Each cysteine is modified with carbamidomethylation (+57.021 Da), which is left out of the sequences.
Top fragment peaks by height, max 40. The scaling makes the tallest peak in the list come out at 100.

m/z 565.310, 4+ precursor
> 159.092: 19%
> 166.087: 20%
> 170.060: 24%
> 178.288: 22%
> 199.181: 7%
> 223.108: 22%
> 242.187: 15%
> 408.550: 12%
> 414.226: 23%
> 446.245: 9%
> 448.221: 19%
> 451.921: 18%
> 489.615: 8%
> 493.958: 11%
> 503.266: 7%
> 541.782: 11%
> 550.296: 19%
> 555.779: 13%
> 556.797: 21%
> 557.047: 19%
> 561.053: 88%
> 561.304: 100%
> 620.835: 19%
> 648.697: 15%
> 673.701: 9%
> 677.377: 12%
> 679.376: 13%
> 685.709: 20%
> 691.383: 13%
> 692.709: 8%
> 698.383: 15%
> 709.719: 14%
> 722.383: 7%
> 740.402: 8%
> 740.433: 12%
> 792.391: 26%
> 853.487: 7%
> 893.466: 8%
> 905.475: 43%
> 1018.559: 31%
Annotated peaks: 166.09: y1, 223.11: y2, 448.22: y4, 792.39: y7, 905.48: y8, 1018.56: y9, 740.40: y13++, 853.49: y15++, 648.70: y17+++, 691.38: y18+++, 893.47: b7, 620.84: b10++, 414.23: b10+++, 677.38: b11++, 451.92: b11+++, 489.62: b12+++, 679.38: b17+++, 698.38: b18+++, 555.78: b9-NH3++, 561.05: parent-NH3++++, 159.09: imm W, 561.30: parent-NH3++++ iso1
Matches:
1. WQTHLINPHIILSKEPQGF - secure
Modified residues: none | Monoisotopic mass: 2257.2008 Da | Backbone bonds with an ion: 11 of 18 | Species: Escherichia coli | Neutral mass: 2257.211 Da | Peptide ends: one end was not made by the enzyme | Order not fixed by the main ion series: T3-H4, P8-I10, S13-E15, P16-Q17

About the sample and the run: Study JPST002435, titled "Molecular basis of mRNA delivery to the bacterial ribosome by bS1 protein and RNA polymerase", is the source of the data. Sample from Escherichia coli. Experimental condition: fraction: peptide SEC fraction 9. The digesting enzyme was trypsin. Acquisition details: instrument Orbitrap Fusion Lumos, fragmentation HCD.